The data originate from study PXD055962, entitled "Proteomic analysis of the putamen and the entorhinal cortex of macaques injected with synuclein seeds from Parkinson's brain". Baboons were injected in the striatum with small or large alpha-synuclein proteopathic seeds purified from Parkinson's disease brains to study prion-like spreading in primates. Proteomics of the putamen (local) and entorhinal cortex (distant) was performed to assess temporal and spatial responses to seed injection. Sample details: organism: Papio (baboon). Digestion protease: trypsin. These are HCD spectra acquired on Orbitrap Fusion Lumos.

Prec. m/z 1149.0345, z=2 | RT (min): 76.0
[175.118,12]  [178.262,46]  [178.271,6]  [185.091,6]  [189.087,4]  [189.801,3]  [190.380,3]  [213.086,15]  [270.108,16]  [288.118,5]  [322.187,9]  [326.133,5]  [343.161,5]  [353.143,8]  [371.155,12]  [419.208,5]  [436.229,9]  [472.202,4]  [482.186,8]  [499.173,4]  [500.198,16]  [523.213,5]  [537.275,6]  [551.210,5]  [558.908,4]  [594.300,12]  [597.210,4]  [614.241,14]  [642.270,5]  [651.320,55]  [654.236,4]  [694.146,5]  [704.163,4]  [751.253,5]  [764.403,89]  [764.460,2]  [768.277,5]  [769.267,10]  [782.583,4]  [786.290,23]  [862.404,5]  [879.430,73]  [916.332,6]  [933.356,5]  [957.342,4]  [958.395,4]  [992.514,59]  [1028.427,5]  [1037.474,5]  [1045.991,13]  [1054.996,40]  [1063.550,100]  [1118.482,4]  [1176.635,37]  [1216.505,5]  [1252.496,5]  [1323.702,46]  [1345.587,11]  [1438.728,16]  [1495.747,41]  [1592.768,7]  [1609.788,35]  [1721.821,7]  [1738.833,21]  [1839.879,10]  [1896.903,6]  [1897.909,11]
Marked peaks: y1 +R at 175.12, y2 +F at 322.19, y3 +N at 436.23, y4 +T at 537.28, y5 +G at 594.30, y6 +G at 651.32, y7 +L at 764.40, y8 +D at 879.43, y9 +L at 992.51, y10 +A at 1063.55, y11 +L at 1176.64, y12 +F at 1323.70, y13 +D at 1438.73, y14 +G at 1495.75, y15 +N at 1609.79, y16 +E at 1738.83, y17 +T at 1839.88, y18 +G at 1896.90, y20(2+) +PD at 1055.00, b2 +ST at 189.09, y8-NH3 at 862.40, y15-NH3 at 1592.77, y16-NH3 at 1721.82, y20-H2O(2+) at 1045.99, b10-NH3 at 957.34, b12-H2O at 1216.51, int(PD-CO) at 185.09, int(PD) at 213.09, int(PDG) at 270.11, int(GTE) at 288.12, int(DLGG) at 343.16, int(TPDG) at 371.16, int(PDGTE) at 500.20, int(PDGTEN) at 614.24, y18 M+1 at 1897.91
Possible identities:
1. STPDGTENGDFLALDLGGTNFR - 99%
Chemical formula: C98H149N27O37
Calculated mass: 2296.0608 Da
Precursor error: -2.8 ppm
From protein: hexokinase (HK1, A0A8I5P3E1)
Location: 522-543
Measured neutral mass: 2296.054 Da
Residues whose order the peaks leave open: S1-T2, P3-D4